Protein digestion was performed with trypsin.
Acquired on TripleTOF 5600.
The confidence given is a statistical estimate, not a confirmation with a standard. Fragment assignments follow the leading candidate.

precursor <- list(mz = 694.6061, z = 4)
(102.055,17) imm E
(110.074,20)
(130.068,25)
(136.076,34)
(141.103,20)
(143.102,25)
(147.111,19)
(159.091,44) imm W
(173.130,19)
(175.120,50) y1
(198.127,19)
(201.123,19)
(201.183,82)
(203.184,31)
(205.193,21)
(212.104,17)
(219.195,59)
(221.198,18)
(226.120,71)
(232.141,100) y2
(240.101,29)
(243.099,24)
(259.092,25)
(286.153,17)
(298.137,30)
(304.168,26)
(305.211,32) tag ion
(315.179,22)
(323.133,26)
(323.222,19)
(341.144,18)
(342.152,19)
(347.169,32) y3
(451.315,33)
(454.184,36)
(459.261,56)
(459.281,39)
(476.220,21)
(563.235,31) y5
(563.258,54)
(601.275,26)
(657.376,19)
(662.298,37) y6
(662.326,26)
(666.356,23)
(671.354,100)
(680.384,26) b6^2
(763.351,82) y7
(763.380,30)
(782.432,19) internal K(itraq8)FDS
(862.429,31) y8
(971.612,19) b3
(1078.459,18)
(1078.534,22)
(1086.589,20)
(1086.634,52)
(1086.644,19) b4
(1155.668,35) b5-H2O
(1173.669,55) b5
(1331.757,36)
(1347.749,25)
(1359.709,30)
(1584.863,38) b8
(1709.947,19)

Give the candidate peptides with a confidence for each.
(itraq8)-SK(itraq8)FDSWPQITDVTVSEDGR - almost certain

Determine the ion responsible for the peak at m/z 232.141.
m/z 232.141 is assigned as y2, that is, the last 2 residues (GR), charge 1+.